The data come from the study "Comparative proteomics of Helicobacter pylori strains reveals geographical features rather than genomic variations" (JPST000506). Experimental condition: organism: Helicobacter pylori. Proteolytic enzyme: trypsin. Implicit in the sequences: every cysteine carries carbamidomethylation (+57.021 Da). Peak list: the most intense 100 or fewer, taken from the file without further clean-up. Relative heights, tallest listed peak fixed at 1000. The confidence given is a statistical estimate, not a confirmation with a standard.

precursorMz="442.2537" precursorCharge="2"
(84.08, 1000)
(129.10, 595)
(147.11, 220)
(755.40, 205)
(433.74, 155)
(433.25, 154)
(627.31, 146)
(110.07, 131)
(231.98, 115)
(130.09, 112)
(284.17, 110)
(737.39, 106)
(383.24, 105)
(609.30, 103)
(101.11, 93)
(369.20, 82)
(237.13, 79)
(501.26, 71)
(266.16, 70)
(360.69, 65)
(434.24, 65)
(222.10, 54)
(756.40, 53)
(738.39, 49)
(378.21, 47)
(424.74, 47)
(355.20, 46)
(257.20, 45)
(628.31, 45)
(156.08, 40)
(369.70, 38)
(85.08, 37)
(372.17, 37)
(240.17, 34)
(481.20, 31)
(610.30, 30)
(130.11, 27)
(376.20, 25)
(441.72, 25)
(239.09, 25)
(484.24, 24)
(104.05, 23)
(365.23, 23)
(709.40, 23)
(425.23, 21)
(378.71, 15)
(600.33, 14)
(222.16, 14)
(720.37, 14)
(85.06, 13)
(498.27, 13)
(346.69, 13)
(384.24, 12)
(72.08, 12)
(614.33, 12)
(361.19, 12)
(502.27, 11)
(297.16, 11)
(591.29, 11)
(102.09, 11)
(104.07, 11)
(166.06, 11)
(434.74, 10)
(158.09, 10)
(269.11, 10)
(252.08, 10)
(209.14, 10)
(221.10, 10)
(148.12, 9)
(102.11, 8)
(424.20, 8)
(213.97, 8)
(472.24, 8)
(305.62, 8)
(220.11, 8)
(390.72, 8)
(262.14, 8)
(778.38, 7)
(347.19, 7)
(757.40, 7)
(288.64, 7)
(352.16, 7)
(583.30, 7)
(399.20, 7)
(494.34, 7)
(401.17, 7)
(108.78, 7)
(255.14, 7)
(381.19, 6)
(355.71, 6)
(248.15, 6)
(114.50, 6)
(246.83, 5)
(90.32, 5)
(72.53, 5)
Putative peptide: KKEDVHK
Conf.: 99%
Mods: none | Elemental formula: C38H66N12O12 | Error: +0.6 ppm | Bond coverage: 6 of 6 | Source protein: Small ribosomal subunit protein uS7 (rpsG, P66609) | Protein positions: 136-142 | Organism: Helicobacter pylori
Fragment matches:
mz,ion
147.11,y1
284.17,y2
383.24,y3
498.27,y4
627.31,y5
755.40,y6
378.21,y6++
257.20,b2
501.26,b4
600.33,b5
737.39,b6
369.20,b6++
129.10,y1-H2O
130.09,y1-NH3
266.16,y2-H2O
365.23,y3-H2O
609.30,y5-H2O
240.17,b2-NH3
484.24,b4-NH3
583.30,b5-NH3
720.37,b6-NH3
360.69,b6-NH3++
101.11,a1
709.40,a6
433.25,parent-H2O++
433.74,parent-NH3++
209.14,internal VH-CO
237.13,internal VH
352.16,internal DVH
472.24,internal KEDV
481.20,internal EDVH
72.08,V immonium
84.08,K-NH3 immonium
110.07,H immonium
85.08,K-NH3 immonium isotope
102.11,a1 isotope
130.11,y1-H2O isotope
148.12,y1 isotope
361.19,b6-NH3++ isotope
378.71,y6++ isotope
384.24,y3 isotope
434.24,parent-NH3++ isotope
434.74,parent-NH3++ 2nd isotope
502.27,b4 isotope
610.30,y5-H2O isotope
628.31,y5 isotope
738.39,b6 isotope
756.40,y6 isotope
757.40,y6 2nd isotope